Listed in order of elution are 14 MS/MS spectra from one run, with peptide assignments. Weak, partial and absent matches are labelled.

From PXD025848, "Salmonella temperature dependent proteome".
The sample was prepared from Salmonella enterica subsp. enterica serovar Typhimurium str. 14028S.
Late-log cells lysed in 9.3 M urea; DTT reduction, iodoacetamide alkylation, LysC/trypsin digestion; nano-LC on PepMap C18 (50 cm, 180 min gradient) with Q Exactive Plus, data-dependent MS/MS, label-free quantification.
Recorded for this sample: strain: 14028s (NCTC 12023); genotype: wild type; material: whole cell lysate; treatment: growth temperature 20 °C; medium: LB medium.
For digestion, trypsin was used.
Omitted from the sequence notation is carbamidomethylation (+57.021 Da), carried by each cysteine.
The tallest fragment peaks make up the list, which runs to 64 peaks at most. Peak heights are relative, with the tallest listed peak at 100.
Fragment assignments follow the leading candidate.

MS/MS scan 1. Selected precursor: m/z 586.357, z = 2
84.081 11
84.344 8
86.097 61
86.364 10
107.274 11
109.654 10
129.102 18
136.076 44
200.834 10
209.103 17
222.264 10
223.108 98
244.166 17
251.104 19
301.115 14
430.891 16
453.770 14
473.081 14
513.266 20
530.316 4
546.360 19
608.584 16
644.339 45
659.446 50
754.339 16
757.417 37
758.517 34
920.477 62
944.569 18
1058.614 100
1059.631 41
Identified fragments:
mz,ion
1058.614,y10
86.097,imm. L/I
659.446,y6
758.517,y7
513.266,b5
546.360,y5
129.102,y1-H2O
301.115,internal N[+0.9840]GQ
84.081,imm. K-NH3
Top hit: IN[+0.9840]GQVITIKGK
Certainty: leaning
Other contenders: INGQ[+0.9840]VITIKGK [doubtful]
Observed mass: 1170.699 Da

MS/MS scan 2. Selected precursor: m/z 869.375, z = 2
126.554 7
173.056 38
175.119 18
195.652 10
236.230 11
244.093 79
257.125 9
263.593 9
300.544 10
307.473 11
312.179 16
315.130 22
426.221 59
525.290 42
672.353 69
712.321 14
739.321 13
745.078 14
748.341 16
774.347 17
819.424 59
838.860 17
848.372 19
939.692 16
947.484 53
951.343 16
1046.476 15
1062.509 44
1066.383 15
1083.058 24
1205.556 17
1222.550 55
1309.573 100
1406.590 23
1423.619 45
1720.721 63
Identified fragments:
mz,ion
1309.573,y10
244.093,b2
672.353,y5
426.221,y3
819.424,y6
1222.550,y9
947.484,y7
1423.619,y11
1062.509,y8
525.290,y4
173.056,b1
1406.590,y11-NH3
315.130,b3
175.119,y1
774.347,y13-H2O++
312.179,y2
1066.383,b9
739.321,y12-NH3++
257.125,internal AAN
Top hit: [+43.0058]-EAANSCDQFFVNHR
Certainty: fairly confident
Molecular formula: C72H104N24O25S; Cleavages seen: 13 of 13; Observed mass: 1736.735 Da

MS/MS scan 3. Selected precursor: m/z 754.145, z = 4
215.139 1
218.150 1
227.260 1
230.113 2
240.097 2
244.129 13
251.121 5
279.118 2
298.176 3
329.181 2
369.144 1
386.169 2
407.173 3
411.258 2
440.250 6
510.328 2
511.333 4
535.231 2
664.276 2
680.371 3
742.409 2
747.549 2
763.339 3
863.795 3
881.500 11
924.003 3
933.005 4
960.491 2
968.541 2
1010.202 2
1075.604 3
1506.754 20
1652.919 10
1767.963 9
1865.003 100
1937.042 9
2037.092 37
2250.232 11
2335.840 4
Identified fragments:
mz,ion
1865.003,y17
2037.092,y19
1652.919,y15
1767.963,y16
251.121,a2
933.005,y17++
1075.604,y20++
763.339,b6
924.003,y17-H2O++
407.173,b3
968.541,y18++
535.231,b4
279.118,b2
664.276,b5
386.169,internal QQE
329.181,y3-H2O
215.139,internal TI
218.150,y2
Top hit: MFQQEVTITAPN[+0.9840]GLHTRPAAQFVKEAK
Certainty: fairly confident
Other contenders: MFQQEVTITAPNGLHTRPAAQ[+0.9840]FVKEAK [doubtful]
Molecular formula: C134H213N37O40S; Cleavages seen: 12 of 26; Observed mass: 3012.551 Da

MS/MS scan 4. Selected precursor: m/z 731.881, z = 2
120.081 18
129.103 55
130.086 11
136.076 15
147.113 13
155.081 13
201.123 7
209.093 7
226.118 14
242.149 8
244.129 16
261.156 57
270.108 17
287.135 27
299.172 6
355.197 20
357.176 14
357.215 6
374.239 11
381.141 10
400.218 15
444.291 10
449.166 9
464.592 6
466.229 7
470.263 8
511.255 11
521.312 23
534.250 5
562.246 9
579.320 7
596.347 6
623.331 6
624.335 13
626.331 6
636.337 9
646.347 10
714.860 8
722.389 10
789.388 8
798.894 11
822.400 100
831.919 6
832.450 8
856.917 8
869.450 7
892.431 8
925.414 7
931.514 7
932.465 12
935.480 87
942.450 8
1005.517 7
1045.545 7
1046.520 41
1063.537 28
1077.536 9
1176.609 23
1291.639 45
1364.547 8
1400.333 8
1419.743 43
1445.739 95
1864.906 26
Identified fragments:
mz,ion
822.400,y7
935.480,y8
261.156,y2
129.103,y1-H2O
1291.639,y11
1046.520,y9-NH3
1063.537,y9
287.135,b2
1176.609,y10
521.312,y4
120.081,imm. F
270.108,b2-NH3
244.129,y2-NH3
400.218,b3
357.176,internal DIQ
147.113,y1
624.335,b5-NH3
374.239,y3
511.255,b4-NH3
130.086,y1-NH3
449.166,internal GEDF
636.337,y5
242.149,internal IQ
942.450,b8
470.263,internal DIQL
1045.545,y9-H2O
925.414,b8-NH3
299.172,internal QLG
357.215,y3-NH3
Top hit: [+43.0058]-KDIQLGEDFINK
Certainty: fairly confident
Molecular formula: C64H103N17O22; Cleavages seen: 10 of 11; Observed mass: 1461.747 Da

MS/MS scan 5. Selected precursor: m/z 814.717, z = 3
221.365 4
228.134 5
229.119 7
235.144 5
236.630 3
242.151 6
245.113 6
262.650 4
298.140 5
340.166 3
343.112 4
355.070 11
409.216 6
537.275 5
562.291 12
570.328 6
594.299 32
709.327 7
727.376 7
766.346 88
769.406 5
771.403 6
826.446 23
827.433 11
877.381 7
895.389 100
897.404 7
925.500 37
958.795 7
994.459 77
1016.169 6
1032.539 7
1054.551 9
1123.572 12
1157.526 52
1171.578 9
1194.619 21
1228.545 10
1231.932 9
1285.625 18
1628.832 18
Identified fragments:
mz,ion
895.389,y8
766.346,y7
994.459,y9
1157.526,y10
925.500,b9
594.299,y5
826.446,b8
1285.625,b12
1228.545,y11
1054.551,b10
709.327,y6
877.381,y8-H2O
727.376,b7
229.119,internal VE
242.151,internal LQ
409.216,y3
228.134,b2
537.275,y4
Top hit: [+43.0058]-ALQGEKGVVECAYVEGDGQYAR
Certainty: fairly confident
Molecular formula: C103H160N30O37S; Cleavages seen: 14 of 21; Observed mass: 2441.129 Da

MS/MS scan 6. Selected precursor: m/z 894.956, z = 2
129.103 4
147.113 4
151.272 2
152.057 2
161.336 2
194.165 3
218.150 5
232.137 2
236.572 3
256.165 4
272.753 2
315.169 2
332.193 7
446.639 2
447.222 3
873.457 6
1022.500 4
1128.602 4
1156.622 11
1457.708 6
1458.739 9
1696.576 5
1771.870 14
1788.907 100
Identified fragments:
mz,ion
1788.907,precursor
332.193,y3
1457.708,b11
218.150,y2
129.103,a1
147.113,y1
256.165,b2
447.222,y4
315.169,y3-NH3
Top hit: [+43.0058]-IVLERNPQYWDNAK
Certainty: tentative
Observed mass: 1787.897 Da

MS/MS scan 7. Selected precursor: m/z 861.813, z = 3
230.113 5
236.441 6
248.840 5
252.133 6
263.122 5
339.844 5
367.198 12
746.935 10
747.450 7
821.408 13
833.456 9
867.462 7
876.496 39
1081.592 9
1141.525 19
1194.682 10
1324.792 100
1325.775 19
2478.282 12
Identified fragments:
mz,ion
876.496,b8
367.198,y3
1194.682,y11
1081.592,y10
867.462,y8
Top hit: LTTYRGAIPTQSVLTITSNVVYGK with an M+1 precursor
Certainty: tentative
Observed mass: 2582.417 Da (M+1 peak)

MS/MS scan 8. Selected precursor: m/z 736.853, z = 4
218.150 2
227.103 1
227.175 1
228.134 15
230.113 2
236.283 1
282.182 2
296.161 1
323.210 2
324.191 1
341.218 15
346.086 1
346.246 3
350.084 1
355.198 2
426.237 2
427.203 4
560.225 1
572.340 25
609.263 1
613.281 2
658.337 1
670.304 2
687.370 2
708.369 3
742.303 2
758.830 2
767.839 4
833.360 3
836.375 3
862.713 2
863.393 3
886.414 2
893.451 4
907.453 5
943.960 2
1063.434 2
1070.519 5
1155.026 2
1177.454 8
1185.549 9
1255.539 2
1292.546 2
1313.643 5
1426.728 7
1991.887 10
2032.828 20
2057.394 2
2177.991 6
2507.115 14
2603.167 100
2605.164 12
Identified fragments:
mz,ion
572.340,y5
341.218,b3
228.134,b2
2507.115,y21
1991.887,y17
1185.549,y10
1426.728,y12
2177.991,y18
1070.519,y9
1313.643,y11
907.453,y8
427.203,internal PPTM
836.375,y21+++
346.246,y3
687.370,y6
218.150,y2
613.281,internal PPTMW
886.414,y15++
355.198,internal PEK
426.237,internal PEKA
323.210,b3-H2O
670.304,internal PPTMWG
324.191,b3-NH3
296.161,internal PPT
Top hit: NLIPPTMWGYN[+0.9840]DDIKDYGYDPEKAK
Certainty: fairly confident
Other contenders: NLIPPTMWGYNDDIKDYGYDPEKAK with an M+1 precursor [doubtful]
Molecular formula: C134H194N30O43S; Cleavages seen: 15 of 24; Observed mass: 2943.383 Da

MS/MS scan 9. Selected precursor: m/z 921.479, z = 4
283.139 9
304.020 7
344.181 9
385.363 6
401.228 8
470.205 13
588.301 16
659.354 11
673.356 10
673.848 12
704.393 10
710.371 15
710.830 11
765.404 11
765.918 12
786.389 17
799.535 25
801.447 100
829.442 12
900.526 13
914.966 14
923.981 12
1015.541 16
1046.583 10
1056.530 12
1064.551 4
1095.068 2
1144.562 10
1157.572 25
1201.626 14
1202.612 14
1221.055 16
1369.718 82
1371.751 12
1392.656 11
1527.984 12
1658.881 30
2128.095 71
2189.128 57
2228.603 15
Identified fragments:
mz,ion
801.447,y8
1369.718,y13
2128.095,b21
1157.572,b22++
1015.541,y10
914.966,b18-NH3++
1201.626,y11
470.205,internal PAWD
900.526,y9
829.442,b16++
765.404,b15++
704.393,y7
673.356,b13++
344.181,y7-NH3++
283.139,internal PNA
401.228,y8++
1064.551,b21++
Top hit: HNLRAPLANN[+0.9840]GSVLAQSTPNAWPAWDVPGGQLTTK
Certainty: tentative
Other contenders: HN[+0.9840]LRAPLANNGSVLAQSTPNAWPAWDVPGGQLTTK [doubtful]; HNLRAPLAN[+0.9840]NGSVLAQSTPNAWPAWDVPGGQLTTK [doubtful]
Observed mass: 3681.887 Da

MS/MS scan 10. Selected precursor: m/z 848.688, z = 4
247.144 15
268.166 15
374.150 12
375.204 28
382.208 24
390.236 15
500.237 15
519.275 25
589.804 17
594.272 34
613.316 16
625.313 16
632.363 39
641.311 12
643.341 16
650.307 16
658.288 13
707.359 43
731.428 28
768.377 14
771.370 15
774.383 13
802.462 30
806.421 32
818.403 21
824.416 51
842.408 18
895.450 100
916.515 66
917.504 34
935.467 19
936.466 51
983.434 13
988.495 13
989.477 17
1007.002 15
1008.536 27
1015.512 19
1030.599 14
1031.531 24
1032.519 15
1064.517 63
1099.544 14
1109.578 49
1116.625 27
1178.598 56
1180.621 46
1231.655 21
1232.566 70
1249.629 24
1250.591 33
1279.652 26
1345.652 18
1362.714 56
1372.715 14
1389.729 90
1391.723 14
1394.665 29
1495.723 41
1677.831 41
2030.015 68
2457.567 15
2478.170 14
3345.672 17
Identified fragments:
mz,ion
1389.729,y14
2030.015,y20
916.515,y9
1178.598,b10
1362.714,b12
632.363,y6
806.421,b15-H2O++
802.462,y8
731.428,y7
375.204,b3
1116.625,y11
519.275,y5
382.208,internal PAVN
1031.531,b9
1249.629,b11
1231.655,y12
1015.512,y20++
1345.652,b12-NH3
589.804,b10++
625.313,b11++
268.166,internal PAV
390.236,y4
247.144,b2
1007.002,y20-NH3++
1372.715,y14-NH3
374.150,internal VNC
641.311,internal PAVNCV
Top hit: VFQVAKEN[+0.9840]NFALPAVNCVGTDSINAVLETAAK
Certainty: tentative
Other contenders: VFQVAKENN[+0.9840]FALPAVNCVGTDSINAVLETAAK [tentative]
Observed mass: 3390.723 Da

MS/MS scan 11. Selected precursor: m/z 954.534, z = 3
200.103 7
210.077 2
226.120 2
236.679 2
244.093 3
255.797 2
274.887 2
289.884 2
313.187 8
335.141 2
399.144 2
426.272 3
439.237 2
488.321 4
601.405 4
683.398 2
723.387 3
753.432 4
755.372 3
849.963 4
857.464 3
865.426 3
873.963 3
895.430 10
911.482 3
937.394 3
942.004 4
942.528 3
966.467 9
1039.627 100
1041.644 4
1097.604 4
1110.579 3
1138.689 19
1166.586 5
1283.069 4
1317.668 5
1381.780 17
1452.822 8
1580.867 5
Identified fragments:
mz,ion
1039.627,y9
1138.689,y10
1381.780,y12
1452.822,y13
313.187,b3
200.103,b2
1580.867,y14
488.321,y4
601.405,y5
753.432,b7
1097.604,b11
426.272,b4
244.093,internal N[+0.9840]Q
226.120,internal PQ
Top hit: AQILQQAGTSVLAQAN[+0.9840]QVPQNVLSLLR
Certainty: leaning
Other contenders: AQILQQAGTSVLAQANQ[+0.9840]VPQNVLSLLR [doubtful]
Observed mass: 2860.580 Da

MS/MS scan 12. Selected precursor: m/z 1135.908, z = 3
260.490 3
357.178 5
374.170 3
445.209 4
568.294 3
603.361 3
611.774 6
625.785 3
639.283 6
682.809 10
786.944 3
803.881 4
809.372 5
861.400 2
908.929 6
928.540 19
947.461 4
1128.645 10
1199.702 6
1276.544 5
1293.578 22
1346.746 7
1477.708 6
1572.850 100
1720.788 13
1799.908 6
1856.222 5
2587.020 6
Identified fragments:
mz,ion
1572.850,y14
1293.578,b11
928.540,y8
1720.788,b15
1128.645,y10
682.809,b12++
1346.746,y12
908.929,b16-NH3++
1477.708,b13
1199.702,y11
611.774,b10++
809.372,b6
357.178,internal LEN
1276.544,b11-NH3
445.209,internal PEFA
803.881,b14++
786.944,y14++
603.361,y5
374.170,internal PEF
Top hit: [+43.0058]-HHQTYVNNANAALENLPEFASLPVEELITK
Certainty: doubtful
Observed mass: 3404.702 Da

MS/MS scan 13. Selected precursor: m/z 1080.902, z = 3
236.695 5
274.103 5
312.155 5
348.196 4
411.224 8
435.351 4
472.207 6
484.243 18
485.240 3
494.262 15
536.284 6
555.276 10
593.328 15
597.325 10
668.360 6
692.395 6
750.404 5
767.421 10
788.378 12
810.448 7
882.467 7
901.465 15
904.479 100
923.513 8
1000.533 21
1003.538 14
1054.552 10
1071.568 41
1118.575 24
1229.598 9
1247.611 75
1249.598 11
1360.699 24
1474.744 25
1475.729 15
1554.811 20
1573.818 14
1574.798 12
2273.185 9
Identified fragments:
mz,ion
904.479,y8
1247.611,y11
1071.568,b10
1474.744,y13
1360.699,y12
1118.575,y10
1000.533,b9
1554.811,b15
484.243,internal PLSGE
901.465,b8
494.262,y4
593.328,y5
1003.538,y9
1573.818,y14
788.378,b7
1054.552,b10-NH3
597.325,internal PLSGEI
1229.598,y11-H2O
411.224,internal VPDV
692.395,y6
536.284,b10++
472.207,internal NIED
274.103,internal DTG
312.155,internal DVP
Top hit: [+43.0058]-KDTGTIEIVAPLSGEIVNIEDVPDVVFAEK
Certainty: leaning
Observed mass: 3239.684 Da

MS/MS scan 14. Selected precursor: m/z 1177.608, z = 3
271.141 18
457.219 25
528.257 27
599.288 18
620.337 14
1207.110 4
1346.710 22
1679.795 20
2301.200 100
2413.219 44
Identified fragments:
mz,ion
2301.200,y24
528.257,b5
457.219,b4
271.141,b3
599.288,b6
620.337,y6
Top hit: [+43.0058]-AVGWAALQYVQPGTIVGVGTGSTAAHFIDALGTMK
Certainty: tentative
Observed mass: 3529.802 Da